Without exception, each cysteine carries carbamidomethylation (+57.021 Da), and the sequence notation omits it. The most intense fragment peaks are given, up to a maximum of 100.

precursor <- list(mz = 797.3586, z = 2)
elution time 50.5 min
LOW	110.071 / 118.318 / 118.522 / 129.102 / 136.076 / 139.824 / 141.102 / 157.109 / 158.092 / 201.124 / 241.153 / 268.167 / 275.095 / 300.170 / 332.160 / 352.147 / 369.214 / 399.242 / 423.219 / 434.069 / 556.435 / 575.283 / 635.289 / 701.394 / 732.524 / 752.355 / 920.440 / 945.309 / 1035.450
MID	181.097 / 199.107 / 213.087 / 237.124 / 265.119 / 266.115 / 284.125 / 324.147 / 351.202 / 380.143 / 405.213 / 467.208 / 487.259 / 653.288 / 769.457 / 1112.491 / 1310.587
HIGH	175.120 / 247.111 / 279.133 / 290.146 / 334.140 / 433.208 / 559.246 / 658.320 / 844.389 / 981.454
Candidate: DPAPTMHWVGPDDR
Certainty: very high
Competing matches: -
Theoretical neutral mass: 1592.7042 Da
Precursor mass error: -1.0 ppm
Explained intensity: 52%
Protein match: Leucine-rich repeat and fibronectin type-III domain-containing protein 4 (LRFN4, Q6PJG9)
Location: 307-320
Observed mass: 1592.703 Da
Peak labels: 290.146 y2, 175.120 y1, 844.389 y7, 981.454 y8, 559.246 y5, 658.320 y6, 1310.587 y11, 213.087 b2, 324.147 internal-HW, 266.115 b3-H2O, 467.208 internal-PTMH, 1112.491 y9, 284.125 b3, 199.107 internal-PT, 653.288 internal-PTMHW, 181.097 internal-PT-H2O, 752.355 internal-PTMHWV, 110.071 H immonium, 157.109 y1-H2O, 158.092 y1-NH3

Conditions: The sample was obtained from Homo sapiens. Peptide fragmentation: HCD.